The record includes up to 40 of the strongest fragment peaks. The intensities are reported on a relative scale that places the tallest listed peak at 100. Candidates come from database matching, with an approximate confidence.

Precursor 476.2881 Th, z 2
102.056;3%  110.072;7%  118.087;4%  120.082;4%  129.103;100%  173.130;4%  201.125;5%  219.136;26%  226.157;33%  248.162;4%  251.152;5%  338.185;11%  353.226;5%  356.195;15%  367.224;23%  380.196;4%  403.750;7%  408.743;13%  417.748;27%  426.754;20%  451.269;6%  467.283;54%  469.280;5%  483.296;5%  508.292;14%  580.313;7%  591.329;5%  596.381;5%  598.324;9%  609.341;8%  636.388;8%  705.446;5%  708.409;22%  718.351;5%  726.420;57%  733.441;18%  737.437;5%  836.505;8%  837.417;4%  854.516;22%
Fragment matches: 118.087 y1 +V; 219.136 y2 +T; 356.195 y3 +H; 469.280 y4 +I; 598.324 y5 +E; 726.420 y6 +K; 854.516 y7 +K; 226.157 b2 +PK; 483.296 b4 +KE; 596.381 b5 +I; 733.441 b6 +H; 367.224 b6(2+); 417.748 b7(2+) +T; 201.125 y2-H2O; 338.185 y3-H2O; 451.269 y4-H2O; 580.313 y5-H2O; 708.409 y6-H2O; 836.505 y7-H2O; 408.743 b7-H2O(2+); 705.446 a6; 467.283 prec-H2O(2+); 251.152 internal IH; 380.196 internal EIH; 508.292 internal KEIH; 102.056 immonium E; 110.072 immonium H
Candidates:
#1 PKKEIHTV, confident, 99%
Molecular formula: C43H74N12O12
Calculated monoisotopic mass: 950.5549 Da
Mass error: +7.1 ppm
Intensity explained: 70%
Cleavages seen: 7 of 7
Protein: Serine/threonine-protein phosphatase 2A activator (PTPA, Q15257)
Species: Homo sapiens
Order not fixed by the main ion series: none

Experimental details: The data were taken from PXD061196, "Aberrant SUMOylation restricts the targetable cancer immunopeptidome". Sample from Homo sapiens. The study asks how aberrant SUMOylation shapes the HLA class-I immunopeptidome of lymphoma and other cancer cells. A panel of lymphoma cell lines was profiled by HLA-I ligandomics, and selected lines were treated with the SUMOylation inhibitor subasumstat (TAK-981), IFN-gamma or both. This deposit holds a single HLA class-I ligand run from one untreated panel cell line. Experimental condition: strain: Karpas-1106P; material: cells (cell line); health: primary mediastinal large B-cell lymphoma; extract: HLA class-I bound peptides (W6/32 immunopurification). Enzyme field: none; sample not digested. Instrument: Q Exactive; fragmentation: HCD.